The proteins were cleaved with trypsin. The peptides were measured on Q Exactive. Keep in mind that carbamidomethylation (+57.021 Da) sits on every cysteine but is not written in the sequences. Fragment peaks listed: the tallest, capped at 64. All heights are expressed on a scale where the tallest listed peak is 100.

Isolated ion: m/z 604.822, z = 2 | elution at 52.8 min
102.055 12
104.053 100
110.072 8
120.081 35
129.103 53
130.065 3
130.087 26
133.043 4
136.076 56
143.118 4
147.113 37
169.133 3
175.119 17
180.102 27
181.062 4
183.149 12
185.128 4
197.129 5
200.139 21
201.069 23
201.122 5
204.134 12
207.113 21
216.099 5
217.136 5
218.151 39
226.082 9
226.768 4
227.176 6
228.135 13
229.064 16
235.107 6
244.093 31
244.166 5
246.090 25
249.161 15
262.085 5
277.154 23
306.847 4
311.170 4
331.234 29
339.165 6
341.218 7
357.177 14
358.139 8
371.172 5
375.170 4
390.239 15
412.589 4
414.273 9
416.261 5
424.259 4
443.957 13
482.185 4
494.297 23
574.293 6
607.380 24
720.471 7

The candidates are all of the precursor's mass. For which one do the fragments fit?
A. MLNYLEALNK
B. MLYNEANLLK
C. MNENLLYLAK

C, namely MNENLLYLAK.

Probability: 0.99
Peaks accounted for: [(147.11, "y1"), (218.15, "y2"), (331.23, "y3"), (494.30, "y4"), (607.38, "y5"), (720.47, "y6"), (246.09, "b2"), (129.10, "y1-H2O"), (130.09, "y1-NH3"), (200.14, "y2-H2O"), (201.12, "y2-NH3"), (229.06, "b2-NH3"), (185.13, "int LA"), (216.10, "int NE-CO"), (226.08, "int NE-H2O"), (227.18, "int LL"), (228.14, "int NL"), (244.09, "int NE"), (249.16, "int LY-CO"), (277.15, "int LY"), (339.17, "int ENL-H2O"), (341.22, "int NLL"), (357.18, "int ENL"), (358.14, "int NEN"), (390.24, "int LLY"), (102.06, "E immonium"), (104.05, "M immonium"), (136.08, "Y immonium")]